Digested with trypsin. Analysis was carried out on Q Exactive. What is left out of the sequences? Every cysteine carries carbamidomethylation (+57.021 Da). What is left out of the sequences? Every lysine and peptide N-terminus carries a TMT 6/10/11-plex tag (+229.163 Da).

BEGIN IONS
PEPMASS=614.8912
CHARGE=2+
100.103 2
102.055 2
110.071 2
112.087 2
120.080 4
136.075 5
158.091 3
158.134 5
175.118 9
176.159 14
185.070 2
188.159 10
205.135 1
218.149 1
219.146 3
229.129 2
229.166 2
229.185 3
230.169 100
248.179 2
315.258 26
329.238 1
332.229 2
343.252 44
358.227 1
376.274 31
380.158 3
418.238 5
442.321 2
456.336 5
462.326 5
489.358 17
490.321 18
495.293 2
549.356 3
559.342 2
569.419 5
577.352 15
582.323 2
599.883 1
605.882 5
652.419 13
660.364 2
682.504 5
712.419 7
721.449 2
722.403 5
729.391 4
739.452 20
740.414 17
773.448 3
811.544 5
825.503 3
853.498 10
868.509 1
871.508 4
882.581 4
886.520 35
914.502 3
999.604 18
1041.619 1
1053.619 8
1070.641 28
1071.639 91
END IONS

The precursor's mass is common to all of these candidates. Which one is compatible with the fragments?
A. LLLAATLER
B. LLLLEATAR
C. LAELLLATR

Option B. Matching the b and y ions to the spectrum gives 7 for A, 10 for B and 4 for C.

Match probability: 0.99
Annotated peaks: 102.055 (immonium E) | 112.087 (immonium R-NH3) | 158.091 (y1-NH3) | 175.118 (y1) | 229.129 (y2-NH3) | 230.169 (whole tag) | 315.258 (a1) | 343.252 (b1) | 418.238 (y4) | 456.336 (b2) | 569.419 (b3) | 605.882 (parent-H2O^2+) | 660.364 (y6) | 682.504 (b4) | 773.448 (y7) | 811.544 (b5) | 882.581 (b6)